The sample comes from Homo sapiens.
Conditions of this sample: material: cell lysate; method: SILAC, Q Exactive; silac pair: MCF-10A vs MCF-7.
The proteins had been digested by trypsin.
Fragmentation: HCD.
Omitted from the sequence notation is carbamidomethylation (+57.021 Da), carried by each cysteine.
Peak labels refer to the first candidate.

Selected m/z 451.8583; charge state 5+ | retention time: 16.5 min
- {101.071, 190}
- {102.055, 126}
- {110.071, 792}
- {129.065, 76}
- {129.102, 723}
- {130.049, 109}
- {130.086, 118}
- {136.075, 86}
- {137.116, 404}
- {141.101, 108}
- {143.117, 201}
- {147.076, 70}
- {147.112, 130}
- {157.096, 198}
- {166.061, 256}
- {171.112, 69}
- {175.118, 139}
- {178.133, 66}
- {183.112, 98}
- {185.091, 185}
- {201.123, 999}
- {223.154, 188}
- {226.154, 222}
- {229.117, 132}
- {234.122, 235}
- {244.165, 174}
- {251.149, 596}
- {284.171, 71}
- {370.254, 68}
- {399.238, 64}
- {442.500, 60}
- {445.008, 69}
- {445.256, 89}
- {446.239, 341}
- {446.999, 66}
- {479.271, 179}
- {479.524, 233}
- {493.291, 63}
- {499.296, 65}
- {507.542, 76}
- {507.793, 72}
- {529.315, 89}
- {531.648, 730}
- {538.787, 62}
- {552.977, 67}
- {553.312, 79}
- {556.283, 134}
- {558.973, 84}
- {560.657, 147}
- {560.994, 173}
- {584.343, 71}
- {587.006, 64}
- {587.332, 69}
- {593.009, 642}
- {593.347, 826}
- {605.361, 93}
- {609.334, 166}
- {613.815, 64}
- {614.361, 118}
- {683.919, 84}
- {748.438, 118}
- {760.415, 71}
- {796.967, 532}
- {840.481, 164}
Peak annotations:
102.055  immonium E
110.071  immonium H
175.118  y_1
201.123  a_2
229.117  b_2
370.254  y_8³⁺
499.296  y_11³⁺
531.648  y_12³⁺
560.657  y_13³⁺
560.994  y_13³⁺ 13C
593.009  y_14³⁺
593.347  y_14³⁺ 13C
683.919  y_10²⁺
748.438  y_11²⁺
796.967  y_12²⁺
840.481  y_13²⁺
First choice: DLLHPSPEEEKRKHKKKR 0.90
Intensity explained: 45%
Cleavages seen: 8 of 17
Observed mass: 2254.255 Da